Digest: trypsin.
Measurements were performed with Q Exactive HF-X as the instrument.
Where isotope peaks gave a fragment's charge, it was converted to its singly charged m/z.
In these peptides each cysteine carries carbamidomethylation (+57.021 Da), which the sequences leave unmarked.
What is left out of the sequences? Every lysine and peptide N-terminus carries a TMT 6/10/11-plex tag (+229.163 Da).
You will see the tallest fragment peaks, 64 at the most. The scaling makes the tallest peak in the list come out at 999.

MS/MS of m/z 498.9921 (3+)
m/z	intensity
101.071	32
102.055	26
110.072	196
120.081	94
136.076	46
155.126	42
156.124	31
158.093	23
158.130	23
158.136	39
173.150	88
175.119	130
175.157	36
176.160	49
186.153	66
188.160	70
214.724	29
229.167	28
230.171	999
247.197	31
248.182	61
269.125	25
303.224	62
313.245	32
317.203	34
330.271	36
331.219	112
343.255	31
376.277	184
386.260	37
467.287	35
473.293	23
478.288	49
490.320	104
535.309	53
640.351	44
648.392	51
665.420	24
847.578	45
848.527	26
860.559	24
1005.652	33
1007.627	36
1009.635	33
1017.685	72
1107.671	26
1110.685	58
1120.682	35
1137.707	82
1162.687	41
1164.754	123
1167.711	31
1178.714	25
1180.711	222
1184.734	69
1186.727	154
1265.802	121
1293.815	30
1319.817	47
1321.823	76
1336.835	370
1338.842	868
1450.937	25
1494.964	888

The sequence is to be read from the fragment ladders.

At charge 3+, a precursor m/z of 498.9921 gives a neutral mass of 1493.954 Da.

y series, C-terminal end first, starting from the mass of water plus a proton (19.018):
y1 376.277: +357.259 = K(+229.16)
y2 490.320: +114.043 = N
y3 847.578: +357.258 = K(+229.16)
y5 1017.685: +170.107 = possibly A + V, or G + L/I
y6 1164.754: +147.069 = F
How far from the last y ion to MH+? 330.21 = T with the terminal +229.16

Beginning at a proton (1.007), read the b ions from the N-terminus:
b1 331.219: +330.212 = T with the terminal +229.16
b2 478.288: +147.069 = F
b3 535.309: +57.021 = G
b4 648.392: +113.083 = L/I
b5 1005.652: +357.260 = K(+229.16)
MH+ less water exceeds the last b ion by 471.30, corresponding to possibly K(+229.16) + N

We match the spectrum to TFGLKNK, calculated mass 1493.954 Da. The mass differences alone cannot distinguish L from I.

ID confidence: firm
Matched peaks:
mz,ion
120.081,imm F
230.171,tag ion
303.224,a1+
331.219,b1+
376.277,y1+
473.293,y2-NH3+
478.288,b2+
490.320,y2+
535.309,b3+
648.392,b4+
847.578,y3+
1005.652,b5+
1017.685,y5+
1164.754,y6+
1494.964,parent+